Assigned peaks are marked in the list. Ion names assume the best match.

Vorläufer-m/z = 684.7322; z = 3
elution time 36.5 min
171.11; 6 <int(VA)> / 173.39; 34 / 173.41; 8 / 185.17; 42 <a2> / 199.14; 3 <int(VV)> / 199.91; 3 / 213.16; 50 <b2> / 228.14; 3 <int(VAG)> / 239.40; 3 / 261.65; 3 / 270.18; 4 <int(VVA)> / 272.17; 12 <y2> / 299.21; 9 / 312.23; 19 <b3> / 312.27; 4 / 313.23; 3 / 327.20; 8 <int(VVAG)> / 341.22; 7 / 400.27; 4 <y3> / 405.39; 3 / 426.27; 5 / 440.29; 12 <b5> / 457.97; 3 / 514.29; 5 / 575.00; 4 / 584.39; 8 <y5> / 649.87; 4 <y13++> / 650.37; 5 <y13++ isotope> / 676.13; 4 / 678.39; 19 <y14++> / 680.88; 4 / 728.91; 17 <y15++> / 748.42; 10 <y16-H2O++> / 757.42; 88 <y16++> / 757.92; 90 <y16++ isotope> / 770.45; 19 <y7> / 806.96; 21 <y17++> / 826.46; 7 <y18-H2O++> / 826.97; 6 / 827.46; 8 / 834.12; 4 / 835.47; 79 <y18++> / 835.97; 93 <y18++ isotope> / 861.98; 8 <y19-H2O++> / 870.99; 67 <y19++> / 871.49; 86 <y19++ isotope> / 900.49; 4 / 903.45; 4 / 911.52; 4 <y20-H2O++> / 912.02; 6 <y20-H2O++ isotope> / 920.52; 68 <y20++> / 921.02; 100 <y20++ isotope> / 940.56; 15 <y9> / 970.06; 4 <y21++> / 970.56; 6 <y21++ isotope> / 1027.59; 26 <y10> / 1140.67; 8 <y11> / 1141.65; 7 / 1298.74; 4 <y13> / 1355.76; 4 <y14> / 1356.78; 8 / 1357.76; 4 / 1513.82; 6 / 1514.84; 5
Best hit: IVVAGVGTGGTISGIGEALKPR, 99%
Precursor mass error: +0.4 ppm
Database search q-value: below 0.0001
Protein match: Cysteine synthase (cysK1, A0A0D8FRU4)
Peptide ends: one end was not made by the enzyme
Order not shown by the fragments: G10-T11, G14-I15, G16-E17, A18-L19, P21-R22

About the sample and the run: Organism of origin: Ferrimicrobium acidiphilum DSM 19497. The study asks which respiratory proteins let the acidophilic actinobacterium Ferrimicrobium acidiphilum oxidise extracellular ferrous iron, combining in situ absorbance kinetics on intact cells with genomic and proteomic analysis. For the proteome, a single cell pellet was digested and fractionated offline into 12 fractions, each analysed by LC-MS/MS. Experimental condition: run type: fraction series; strain: DSM 19497; material: cells; fraction: basic reverse phase fraction 03. Proteolytic enzyme: trypsin. Tandem mass spectra were obtained on Orbitrap Fusion by means of HCD fragmentation.